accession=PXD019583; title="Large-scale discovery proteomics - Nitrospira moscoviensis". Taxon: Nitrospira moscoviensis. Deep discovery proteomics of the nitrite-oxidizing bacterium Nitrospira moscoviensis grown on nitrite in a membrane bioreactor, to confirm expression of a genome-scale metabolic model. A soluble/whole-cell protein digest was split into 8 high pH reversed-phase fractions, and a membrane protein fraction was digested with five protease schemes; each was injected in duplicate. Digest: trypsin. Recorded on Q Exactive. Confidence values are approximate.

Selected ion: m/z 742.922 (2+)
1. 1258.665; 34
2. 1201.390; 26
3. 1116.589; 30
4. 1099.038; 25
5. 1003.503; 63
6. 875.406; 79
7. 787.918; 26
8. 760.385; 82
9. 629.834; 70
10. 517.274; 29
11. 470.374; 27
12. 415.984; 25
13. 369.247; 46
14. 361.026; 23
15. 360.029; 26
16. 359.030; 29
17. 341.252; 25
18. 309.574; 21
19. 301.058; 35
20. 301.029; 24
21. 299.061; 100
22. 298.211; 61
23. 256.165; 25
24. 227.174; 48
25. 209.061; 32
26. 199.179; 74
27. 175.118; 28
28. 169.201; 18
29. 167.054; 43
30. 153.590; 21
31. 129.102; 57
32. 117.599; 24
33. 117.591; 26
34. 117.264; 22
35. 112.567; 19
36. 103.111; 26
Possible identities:
- LIAALKDKDENVR, probability 0.99
Modified residues: none
Calculated monoisotopic mass: 1483.8358 Da
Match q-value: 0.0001
Source protein: HEAT repeat domain-containing protein (NITMOv2_1179, A0A0K2G9J4)
Interpreted peaks: y1 175.118, y4 517.274, y6 760.385, y7 875.406, y8 1003.503, y9 1116.589, y11 1258.665, y11^2+ 629.834, b2 227.174, b3 298.211, b4 369.247, a2 199.179, a4 341.252, IAA internal 256.165